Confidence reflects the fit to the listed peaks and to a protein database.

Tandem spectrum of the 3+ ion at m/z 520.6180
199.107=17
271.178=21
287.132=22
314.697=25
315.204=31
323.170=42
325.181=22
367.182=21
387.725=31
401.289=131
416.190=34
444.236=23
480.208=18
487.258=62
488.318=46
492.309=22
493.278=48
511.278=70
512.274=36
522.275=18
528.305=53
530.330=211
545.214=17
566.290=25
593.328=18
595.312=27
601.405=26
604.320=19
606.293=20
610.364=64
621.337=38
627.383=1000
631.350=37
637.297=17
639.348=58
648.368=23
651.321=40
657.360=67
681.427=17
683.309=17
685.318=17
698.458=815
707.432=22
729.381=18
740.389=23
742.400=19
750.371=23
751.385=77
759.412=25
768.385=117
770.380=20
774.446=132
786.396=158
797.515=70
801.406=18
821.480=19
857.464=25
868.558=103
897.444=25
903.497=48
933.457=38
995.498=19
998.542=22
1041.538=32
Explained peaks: 401.289 = y3; 530.330 = y4; 627.383 = y5; 774.446 = y6; 387.725 = y6++; 903.497 = y7; 595.312 = y10++; 657.360 = b6; 786.396 = b7; 933.457 = b8; 271.178 = y2-NH3; 610.364 = y5-NH3; 511.278 = b5-H2O; 512.274 = b5-NH3; 639.348 = b6-H2O; 768.385 = b7-H2O; 287.132 = internal GTQ; 487.258 = internal FPEI
Candidates:
- EKLGTQEFPEILR, confident, 99%
Mods: none; Precursor error: -2.1 ppm; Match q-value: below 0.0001; Measured neutral mass: 1558.832 Da; Order not fixed by the main ion series: E1-L3, G4-Q6, I11-R13
Likely also present: TAAVPLTVLR/2 at m/z 520.83, with 488.318 = y4; 601.405 = y5; 698.458 = y6; 868.558 = y8

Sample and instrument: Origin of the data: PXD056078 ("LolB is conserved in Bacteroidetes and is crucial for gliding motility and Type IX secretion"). Organism: Flavobacterium johnsoniae. Proteolysis: trypsin. Mass spectrometer used: timsTOF Pro.